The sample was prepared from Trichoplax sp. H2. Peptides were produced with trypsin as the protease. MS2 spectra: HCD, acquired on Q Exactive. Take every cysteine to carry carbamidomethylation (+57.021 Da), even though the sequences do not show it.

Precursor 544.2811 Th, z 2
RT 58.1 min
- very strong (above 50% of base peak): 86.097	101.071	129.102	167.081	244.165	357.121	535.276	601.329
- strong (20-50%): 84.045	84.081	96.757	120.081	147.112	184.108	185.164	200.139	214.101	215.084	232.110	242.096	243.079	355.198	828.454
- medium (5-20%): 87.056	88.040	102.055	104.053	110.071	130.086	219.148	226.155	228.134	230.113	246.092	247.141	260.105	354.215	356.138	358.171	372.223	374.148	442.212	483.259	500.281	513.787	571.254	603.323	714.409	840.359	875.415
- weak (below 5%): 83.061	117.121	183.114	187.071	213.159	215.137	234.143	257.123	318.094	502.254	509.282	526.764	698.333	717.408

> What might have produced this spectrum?
QMNITQQPK
Estimated confidence: 99%

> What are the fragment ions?
imm Q-NH3 (84.045), imm K-NH3 (84.081), imm L/I (86.097), imm N (87.056), a1+ (101.071), imm M (104.053), y1-H2O+ (129.102), y1-NH3+ (130.086), y1+ (147.112), NI-CO internal (200.139), IT internal (215.137), y2-H2O+ (226.155), NI internal (228.134), TQ internal (230.113), a2+ (232.110), b2-H2O+ (242.096), b2-NH3+ (243.079), y2+ (244.165), MN internal (246.092), QQ internal (257.123), b2+ (260.105), y3-H2O+ (354.215), y3-NH3+ (355.198), b3-H2O+ (356.138), b3-NH3+ (357.121), TQQ internal (358.171), y3+ (372.223), b3+ (374.148), y4-NH3+ (483.259), y4+ (500.281), prec-H2O++ (535.276), b5-NH3+ (571.254), y5+ (601.329), b6-H2O+ (698.333), y6+ (714.409), y7+ (828.454)

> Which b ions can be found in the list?
b2 and b3.

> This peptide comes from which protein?
non-specific serine/threonine protein kinase (TRIADDRAFT_52215, B3RM32, Trichoplax adhaerens), residues 208 to 216.